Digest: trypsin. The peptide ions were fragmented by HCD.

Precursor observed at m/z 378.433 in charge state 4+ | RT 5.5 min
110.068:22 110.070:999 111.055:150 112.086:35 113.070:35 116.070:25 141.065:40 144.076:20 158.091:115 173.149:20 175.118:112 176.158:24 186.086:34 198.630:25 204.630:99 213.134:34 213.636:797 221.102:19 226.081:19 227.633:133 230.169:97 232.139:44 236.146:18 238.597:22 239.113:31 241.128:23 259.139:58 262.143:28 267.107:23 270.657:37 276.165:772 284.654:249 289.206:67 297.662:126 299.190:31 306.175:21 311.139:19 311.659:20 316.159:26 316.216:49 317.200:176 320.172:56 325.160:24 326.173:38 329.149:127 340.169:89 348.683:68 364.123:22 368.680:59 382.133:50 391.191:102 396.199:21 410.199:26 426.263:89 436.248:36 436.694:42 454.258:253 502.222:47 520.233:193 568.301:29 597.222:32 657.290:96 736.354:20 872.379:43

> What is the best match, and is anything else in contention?
* [TMT6plex]-SHNAGGTHEDTR (confidence 99%)

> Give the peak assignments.
y1 = 175.12, y2 = 276.17, y3 = 391.19, y4 = 520.23, y5 = 657.29, y5(2+) = 329.15, y8 = 872.38, y8(2+) = 436.69, b1 = 317.20, b2 = 454.26, b2(2+) = 227.63, b3 = 568.30, b3(2+) = 284.65, b4(2+) = 320.17, b5(2+) = 348.68, y1-NH3 = 158.09, y2-NH3 = 259.14, y4-H2O = 502.22, b2-H2O = 436.25, b4-NH3(2+) = 311.66, b5-NH3(2+) = 340.17, b6-NH3 = 736.35, b6-NH3(2+) = 368.68, a1 = 289.21, a2 = 426.26, internal NA = 186.09, internal TH-H2O = 221.10, internal TH = 239.11, internal HE = 267.11, internal HED-H2O = 364.12, internal HED = 382.13, immonium H = 110.07, immonium R-NH3 = 112.09, whole tag = 230.17

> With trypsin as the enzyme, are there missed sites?
No, none.

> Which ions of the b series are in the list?
b1, b2, b3, b4 and b5.

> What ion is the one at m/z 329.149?
m/z 329.149 represents y5(2+), namely the last 5 residues (HEDTR), charge 2+.

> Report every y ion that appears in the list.
y1, y2, y3, y4, y5 and y8.